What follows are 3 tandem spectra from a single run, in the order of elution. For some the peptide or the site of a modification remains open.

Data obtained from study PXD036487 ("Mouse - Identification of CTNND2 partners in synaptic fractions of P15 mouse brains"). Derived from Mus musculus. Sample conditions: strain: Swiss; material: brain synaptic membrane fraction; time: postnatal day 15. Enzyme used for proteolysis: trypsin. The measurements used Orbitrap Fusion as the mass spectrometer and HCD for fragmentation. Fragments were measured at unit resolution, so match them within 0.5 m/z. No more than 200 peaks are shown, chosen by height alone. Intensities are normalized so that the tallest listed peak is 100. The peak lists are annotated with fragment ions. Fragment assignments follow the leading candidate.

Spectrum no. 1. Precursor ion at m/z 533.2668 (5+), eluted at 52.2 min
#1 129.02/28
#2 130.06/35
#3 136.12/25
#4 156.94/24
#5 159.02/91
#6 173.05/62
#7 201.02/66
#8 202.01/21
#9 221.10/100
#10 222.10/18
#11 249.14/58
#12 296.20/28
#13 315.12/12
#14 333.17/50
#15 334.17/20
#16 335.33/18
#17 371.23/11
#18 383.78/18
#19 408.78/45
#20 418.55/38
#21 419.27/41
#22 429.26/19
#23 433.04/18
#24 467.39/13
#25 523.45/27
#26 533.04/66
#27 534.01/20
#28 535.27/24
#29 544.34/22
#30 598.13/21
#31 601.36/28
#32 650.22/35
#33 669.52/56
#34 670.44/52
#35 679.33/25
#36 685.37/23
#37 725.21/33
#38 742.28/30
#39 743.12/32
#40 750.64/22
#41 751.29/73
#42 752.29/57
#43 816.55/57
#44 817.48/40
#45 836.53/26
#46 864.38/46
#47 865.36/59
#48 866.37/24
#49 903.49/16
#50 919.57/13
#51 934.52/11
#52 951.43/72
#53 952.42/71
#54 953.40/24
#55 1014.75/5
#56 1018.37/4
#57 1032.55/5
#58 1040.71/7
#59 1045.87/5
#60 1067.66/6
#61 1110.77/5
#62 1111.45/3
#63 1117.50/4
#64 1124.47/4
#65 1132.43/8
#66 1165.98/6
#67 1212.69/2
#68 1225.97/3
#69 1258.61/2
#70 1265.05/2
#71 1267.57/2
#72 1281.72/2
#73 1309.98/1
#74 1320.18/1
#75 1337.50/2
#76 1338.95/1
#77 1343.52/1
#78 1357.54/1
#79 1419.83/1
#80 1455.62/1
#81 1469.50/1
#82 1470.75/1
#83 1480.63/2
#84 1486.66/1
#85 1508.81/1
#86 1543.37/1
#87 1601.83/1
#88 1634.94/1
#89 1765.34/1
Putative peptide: unassigned
Measured neutral mass: 2661.298 Da

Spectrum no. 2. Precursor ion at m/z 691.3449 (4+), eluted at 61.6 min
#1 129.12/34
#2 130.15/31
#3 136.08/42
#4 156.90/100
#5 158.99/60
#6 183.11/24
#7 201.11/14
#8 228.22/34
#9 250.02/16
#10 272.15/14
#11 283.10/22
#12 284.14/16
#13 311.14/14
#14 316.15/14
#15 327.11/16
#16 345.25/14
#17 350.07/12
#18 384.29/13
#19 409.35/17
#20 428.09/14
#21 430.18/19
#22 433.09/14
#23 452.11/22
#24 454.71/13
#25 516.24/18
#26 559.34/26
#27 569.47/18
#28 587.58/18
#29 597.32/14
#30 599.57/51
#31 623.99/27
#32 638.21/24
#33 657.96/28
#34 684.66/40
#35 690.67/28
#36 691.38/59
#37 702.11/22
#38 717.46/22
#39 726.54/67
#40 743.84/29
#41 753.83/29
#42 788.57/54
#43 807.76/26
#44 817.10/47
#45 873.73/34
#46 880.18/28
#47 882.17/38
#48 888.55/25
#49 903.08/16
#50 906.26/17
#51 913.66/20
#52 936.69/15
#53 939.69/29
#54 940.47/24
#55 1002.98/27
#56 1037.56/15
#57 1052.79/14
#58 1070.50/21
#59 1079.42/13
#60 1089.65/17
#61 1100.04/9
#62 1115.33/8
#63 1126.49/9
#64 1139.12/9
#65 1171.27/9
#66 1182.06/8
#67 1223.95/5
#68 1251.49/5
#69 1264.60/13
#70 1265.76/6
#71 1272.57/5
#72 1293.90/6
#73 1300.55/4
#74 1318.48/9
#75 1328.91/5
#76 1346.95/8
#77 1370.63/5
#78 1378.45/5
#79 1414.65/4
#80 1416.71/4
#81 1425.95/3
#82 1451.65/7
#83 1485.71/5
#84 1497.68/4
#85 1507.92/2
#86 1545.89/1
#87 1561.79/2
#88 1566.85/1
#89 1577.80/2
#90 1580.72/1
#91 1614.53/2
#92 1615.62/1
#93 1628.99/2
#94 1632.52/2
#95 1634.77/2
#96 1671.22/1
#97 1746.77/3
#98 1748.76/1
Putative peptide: unidentified
Measured neutral mass: 2761.350 Da

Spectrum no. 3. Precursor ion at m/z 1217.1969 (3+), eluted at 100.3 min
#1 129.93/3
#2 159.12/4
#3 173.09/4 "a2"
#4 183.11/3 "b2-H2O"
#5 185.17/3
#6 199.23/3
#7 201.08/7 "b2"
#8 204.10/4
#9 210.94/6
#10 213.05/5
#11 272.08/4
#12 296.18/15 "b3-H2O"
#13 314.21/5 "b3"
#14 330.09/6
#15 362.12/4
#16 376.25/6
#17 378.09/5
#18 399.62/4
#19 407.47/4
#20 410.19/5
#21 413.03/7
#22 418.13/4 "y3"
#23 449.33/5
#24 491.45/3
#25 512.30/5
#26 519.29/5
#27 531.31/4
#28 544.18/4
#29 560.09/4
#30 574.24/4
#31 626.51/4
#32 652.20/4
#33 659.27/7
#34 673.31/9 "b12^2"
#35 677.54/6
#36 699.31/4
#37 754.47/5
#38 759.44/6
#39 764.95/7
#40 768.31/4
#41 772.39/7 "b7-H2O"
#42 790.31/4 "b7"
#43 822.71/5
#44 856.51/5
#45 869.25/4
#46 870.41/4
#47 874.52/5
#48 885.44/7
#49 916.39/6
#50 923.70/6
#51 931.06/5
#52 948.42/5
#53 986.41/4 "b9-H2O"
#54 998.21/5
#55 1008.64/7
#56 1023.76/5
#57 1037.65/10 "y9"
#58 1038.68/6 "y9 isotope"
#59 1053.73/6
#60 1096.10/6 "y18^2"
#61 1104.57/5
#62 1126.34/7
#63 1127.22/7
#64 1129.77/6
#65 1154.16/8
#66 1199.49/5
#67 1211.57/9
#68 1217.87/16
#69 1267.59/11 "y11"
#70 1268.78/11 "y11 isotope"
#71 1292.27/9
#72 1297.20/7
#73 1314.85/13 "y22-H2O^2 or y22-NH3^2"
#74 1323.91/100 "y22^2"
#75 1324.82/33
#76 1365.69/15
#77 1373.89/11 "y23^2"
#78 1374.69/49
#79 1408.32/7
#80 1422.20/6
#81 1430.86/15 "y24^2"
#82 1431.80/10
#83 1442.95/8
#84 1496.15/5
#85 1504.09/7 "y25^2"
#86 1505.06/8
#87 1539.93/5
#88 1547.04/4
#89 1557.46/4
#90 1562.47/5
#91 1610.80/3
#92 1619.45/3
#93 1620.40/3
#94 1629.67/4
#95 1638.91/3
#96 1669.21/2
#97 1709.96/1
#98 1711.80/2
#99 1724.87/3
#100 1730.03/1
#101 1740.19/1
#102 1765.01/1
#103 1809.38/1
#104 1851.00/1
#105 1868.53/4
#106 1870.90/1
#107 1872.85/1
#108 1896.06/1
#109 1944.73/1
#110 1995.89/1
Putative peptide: LSIVDDFLTPENDYEEMSFHDDQGSFVTNER [firm, 99%]
Mods: none; Formula: C158H229N39O59S; Monoisotopic mass: 3648.5839 Da; Precursor mass error: -4.1 ppm; Protein: Delphilin (Grid2ip, Q0QWG9); Measured neutral mass: 3648.569 Da